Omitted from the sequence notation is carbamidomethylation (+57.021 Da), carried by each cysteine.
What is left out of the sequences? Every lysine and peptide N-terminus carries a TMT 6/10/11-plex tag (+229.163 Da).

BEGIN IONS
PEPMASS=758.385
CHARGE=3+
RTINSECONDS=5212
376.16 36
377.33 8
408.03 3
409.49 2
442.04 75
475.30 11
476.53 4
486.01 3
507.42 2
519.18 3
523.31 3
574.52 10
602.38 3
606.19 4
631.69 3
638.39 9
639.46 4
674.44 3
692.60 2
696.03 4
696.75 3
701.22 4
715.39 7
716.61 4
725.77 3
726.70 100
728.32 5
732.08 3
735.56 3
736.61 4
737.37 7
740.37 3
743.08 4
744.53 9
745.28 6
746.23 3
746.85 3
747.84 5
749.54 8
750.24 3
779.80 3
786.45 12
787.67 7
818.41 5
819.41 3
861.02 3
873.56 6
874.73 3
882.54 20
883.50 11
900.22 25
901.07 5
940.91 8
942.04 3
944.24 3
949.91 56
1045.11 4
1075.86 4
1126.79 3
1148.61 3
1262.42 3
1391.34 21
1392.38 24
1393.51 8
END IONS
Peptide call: LCVLASNCDEPM[Oxidation]YVK, high
Bonds covered: 9 of 14 | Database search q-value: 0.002 | Measured neutral mass: 2272.133 Da | Order not fixed by the main ion series: L1-V3, N7-C8, D9-E10, P11-M12
Ion assignments: {"376.16": "y1", "377.33": "y1 isotope", "442.04": "y5++", "475.30": "y2", "574.52": "b8++", "602.38": "b3", "638.39": "y3", "639.46": "y3 isotope", "715.39": "b4", "744.53": "y10++", "779.80": "y11++", "786.45": "b5", "818.41": "b12++", "873.56": "b6", "874.73": "b6 isotope", "882.54": "y5", "883.50": "y5 isotope", "900.22": "b13++", "940.91": "b14-H2O++ or b14-NH3++", "949.91": "b14++"}

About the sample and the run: Species listed for the study: Homo sapiens and Mus musculus. Recorded for this sample: material: hippocampus; tmt channels: Ubqln2 knockout and wild type littermates mixed; method: TMT10-plex SPS-MS3, Orbitrap Fusion; fraction: 1. Digested with trypsin. Spectra were acquired by CID fragmentation. Low-resolution MS/MS; allow 0.5 m/z on fragment masses.